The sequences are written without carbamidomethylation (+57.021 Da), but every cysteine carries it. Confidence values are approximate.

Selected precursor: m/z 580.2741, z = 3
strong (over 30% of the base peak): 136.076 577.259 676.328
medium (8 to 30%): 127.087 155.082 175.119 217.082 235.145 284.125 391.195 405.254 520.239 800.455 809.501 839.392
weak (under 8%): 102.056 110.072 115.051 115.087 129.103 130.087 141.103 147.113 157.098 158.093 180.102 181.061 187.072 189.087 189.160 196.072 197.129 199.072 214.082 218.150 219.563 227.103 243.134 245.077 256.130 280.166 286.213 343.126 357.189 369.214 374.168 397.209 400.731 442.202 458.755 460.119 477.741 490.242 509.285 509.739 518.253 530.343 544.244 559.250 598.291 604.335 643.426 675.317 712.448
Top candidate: GPELM[Oxidation]NK[GG]YVGESER
P(correct): 99%
Mods: oxidation on M5 and a diglycine remnant of ubiquitin on K7
Mass error: +0.7 ppm
Share of listed intensity explained: 70%
Organism: Homo sapiens
Observed mass: 1737.800 Da
Stretches of unproven order: G1-P2, N6-K7, S12-E13
Ion assignments:
ion	m/z
E immonium	102.056
a2	127.087
int. VG-CO	129.103
Y immonium	136.076
b2	155.082
int. VG	157.098
y1-NH3	158.093
y1	175.119
int. GE	187.072
int. ES-CO	189.087
int. ES-H2O	199.072
int. ES	217.082
int. PE	227.103
int. EL	243.134
a3	256.130
b3	284.125
int. NK[GG]	357.189
a4	369.214
y3-NH3	374.168
y3	391.195
b4	397.209
b7-NH3²⁺	442.202
y4	520.239
b5	544.244
y5-H2O	559.250
y5	577.259
y9²⁺	598.291
y6	676.328
y7	839.392

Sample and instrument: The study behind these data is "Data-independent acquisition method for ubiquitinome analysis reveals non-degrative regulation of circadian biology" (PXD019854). Taxonomy: Homo sapiens. Sample details: strain: U2OS; material: cells; treatment: MG132 (proteasome inhibitor); dose: 10 µM; time: 4 h; medium: DMEM with 10% fetal bovine serum; extract: diGly (K-ε-GG) antibody enrichment; fraction: pool P2. Digest: trypsin. Mass spectrometer: Q Exactive. Fragmentation method: HCD.